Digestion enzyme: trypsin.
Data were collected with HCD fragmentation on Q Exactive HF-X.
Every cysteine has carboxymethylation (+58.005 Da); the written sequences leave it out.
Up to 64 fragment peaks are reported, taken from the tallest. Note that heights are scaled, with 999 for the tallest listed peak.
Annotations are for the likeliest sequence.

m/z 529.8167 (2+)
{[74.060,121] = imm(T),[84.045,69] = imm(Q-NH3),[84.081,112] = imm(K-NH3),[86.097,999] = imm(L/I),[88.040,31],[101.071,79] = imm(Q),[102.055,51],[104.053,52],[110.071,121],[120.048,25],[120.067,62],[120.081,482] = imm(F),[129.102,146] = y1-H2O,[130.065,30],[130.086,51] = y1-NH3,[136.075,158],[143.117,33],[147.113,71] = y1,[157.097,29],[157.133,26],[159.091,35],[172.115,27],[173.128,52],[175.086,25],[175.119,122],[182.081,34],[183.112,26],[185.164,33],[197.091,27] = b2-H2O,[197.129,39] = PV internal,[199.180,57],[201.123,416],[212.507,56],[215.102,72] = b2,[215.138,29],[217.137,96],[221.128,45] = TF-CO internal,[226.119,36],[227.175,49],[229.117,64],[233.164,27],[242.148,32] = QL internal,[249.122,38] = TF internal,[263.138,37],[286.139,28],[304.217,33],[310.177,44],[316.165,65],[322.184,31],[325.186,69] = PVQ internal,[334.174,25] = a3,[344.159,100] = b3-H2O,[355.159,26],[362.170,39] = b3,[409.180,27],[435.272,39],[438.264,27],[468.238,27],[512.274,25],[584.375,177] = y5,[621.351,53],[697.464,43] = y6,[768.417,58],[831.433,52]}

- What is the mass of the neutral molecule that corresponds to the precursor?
  Evaluating 2 × (m/z − 1.00728) gives 1057.619 Da.

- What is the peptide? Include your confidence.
  [Acetyl]-ATFIPVQLK - firm